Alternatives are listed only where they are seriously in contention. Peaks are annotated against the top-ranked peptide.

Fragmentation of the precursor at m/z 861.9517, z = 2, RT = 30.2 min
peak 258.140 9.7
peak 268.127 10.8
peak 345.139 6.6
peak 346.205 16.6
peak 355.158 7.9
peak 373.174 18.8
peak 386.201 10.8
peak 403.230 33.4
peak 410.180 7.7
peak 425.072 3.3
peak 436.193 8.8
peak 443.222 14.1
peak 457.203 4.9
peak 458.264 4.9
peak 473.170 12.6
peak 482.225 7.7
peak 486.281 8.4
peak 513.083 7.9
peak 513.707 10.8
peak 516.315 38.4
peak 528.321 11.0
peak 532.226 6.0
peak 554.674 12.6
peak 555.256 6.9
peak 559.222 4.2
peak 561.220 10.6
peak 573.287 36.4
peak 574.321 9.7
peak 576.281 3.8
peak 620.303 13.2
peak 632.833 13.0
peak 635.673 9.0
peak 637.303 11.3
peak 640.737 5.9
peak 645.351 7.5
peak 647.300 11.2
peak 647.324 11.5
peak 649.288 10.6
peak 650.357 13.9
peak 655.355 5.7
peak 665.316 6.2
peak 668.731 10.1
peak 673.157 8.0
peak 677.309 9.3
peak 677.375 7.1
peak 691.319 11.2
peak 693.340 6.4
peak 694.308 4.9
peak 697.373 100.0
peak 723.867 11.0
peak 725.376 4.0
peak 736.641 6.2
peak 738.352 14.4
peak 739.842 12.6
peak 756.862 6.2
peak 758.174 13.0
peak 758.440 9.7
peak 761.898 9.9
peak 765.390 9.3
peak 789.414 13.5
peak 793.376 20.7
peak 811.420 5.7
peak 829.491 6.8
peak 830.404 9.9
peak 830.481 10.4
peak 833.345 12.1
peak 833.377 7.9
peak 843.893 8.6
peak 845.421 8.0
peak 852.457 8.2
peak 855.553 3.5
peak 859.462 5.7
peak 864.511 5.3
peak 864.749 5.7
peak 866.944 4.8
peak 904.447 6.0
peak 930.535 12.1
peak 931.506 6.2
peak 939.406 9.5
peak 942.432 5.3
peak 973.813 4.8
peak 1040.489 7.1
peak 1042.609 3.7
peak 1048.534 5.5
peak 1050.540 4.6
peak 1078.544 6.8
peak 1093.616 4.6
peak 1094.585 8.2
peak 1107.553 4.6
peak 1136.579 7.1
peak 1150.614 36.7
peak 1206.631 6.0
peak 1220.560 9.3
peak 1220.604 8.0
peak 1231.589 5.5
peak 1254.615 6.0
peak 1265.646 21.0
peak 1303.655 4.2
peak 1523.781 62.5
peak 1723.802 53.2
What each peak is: 346.205: y4; 403.230: y5; 516.315: y6; 645.351: y7; 758.440: y8; 829.491: y9; 930.535: y10; 1150.614: y12; 1265.646: y13; 697.373: y14²⁺; 761.898: y15²⁺; 811.420: y16²⁺; 458.264: b4; 573.287: b5; 793.376: b7; 1078.544: b10; 258.140: y3-NH3; 386.201: y5-NH3; 1303.655: b12-NH3; 373.174: int EKD
Ranked matches: {"TVEKDGYTALQ[Deamidated]LGAGAK": "99%"}
Modified residues: deamidation on Q11
Formula: C75H123N19O27
Cleavages seen: 12 of 16
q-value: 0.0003
From protein: Large ribosomal subunit protein uL3 (rplC, Q9A8V3)
Species: Caulobacter vibrioides

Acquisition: Derived from Caulobacter vibrioides NA1000. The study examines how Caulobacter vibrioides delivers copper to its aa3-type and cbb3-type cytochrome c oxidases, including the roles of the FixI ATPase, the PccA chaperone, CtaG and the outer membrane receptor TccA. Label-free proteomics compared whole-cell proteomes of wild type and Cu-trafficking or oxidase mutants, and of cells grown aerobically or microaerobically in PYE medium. Enzyme: trypsin. What were the spectra measured on? timsTOF Pro.